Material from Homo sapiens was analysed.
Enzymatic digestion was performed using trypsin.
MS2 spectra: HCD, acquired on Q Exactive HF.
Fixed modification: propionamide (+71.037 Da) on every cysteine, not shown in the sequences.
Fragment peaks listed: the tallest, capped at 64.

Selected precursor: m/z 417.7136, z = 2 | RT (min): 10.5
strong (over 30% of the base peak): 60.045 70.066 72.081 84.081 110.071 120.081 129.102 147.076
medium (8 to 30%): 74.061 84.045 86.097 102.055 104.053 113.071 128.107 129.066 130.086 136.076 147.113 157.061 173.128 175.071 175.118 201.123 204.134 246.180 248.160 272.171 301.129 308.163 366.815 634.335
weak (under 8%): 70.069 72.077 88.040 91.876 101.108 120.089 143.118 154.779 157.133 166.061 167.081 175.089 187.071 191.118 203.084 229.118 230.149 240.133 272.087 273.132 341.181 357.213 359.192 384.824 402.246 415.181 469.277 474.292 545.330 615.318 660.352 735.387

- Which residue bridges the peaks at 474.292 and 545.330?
  Gap: 71.038 | Match: alanine (A) | Residue mass: 71.037

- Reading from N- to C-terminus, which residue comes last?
  K = lysine.

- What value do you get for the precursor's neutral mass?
  Multiplying (m/z − 1.00728) by 2 gives a neutral mass of 833.413 Da.

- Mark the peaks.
  147.113 -> y1, 246.180 -> y2, 474.292 -> y4, 545.330 -> y5, 660.352 -> y6, 175.071 -> b2, 129.102 -> y1-H2O, 130.086 -> y1-NH3, 357.213 -> y3-H2O, 157.061 -> b2-H2O, 272.087 -> b3-H2O, 60.045 -> a1, 147.076 -> a2, 415.181 -> internal DAVE, 72.081 -> imm(V), 84.045 -> imm(E-H2O), 84.081 -> imm(K-NH3), 88.040 -> imm(D), 101.108 -> imm(K), 102.055 -> imm(E)

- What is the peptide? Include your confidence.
  SSDAVEVK (prob. 99%)

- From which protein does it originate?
  Brevican core protein (BCAN, Q96GW7), residues 146 to 153.

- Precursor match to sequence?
  The theoretical m/z is 417.7138, which gives an error of -0.5 ppm.